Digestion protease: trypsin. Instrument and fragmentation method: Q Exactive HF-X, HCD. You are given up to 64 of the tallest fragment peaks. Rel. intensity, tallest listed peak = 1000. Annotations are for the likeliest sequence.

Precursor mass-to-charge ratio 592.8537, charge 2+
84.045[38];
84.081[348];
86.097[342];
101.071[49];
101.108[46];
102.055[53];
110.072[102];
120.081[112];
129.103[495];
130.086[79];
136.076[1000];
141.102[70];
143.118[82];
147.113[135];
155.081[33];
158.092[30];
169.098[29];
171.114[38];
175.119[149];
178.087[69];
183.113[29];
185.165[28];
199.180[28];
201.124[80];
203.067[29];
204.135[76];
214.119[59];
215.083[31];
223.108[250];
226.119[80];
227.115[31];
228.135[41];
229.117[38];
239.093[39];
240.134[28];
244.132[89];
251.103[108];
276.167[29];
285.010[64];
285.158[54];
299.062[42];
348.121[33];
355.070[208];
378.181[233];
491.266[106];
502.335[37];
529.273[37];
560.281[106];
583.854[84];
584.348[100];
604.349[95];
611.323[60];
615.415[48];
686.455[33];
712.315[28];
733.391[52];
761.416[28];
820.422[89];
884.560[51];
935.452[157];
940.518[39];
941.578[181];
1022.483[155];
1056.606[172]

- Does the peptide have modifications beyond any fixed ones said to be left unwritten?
  None to report.

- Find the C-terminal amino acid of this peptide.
  Arginine, R.

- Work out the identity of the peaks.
  84.081 K-17 immonium; 86.097 L/I immonium; 101.108 a1; 158.092 y1-17; 175.119 y1; 226.119 b2-18; 244.132 b2; 276.167 y2; 502.335 y4; 583.854 precursor-18^2; 615.415 y5; 686.455 y6; 884.560 y8; 941.578 y9; 1056.606 y10

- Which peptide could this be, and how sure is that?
  KDGPTALILTR, 0.99

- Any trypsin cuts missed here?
  1 missed: after K1.

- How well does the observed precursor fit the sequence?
  Calculation gives m/z 592.8535, hence an error of +0.3 ppm.

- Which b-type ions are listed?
  b2.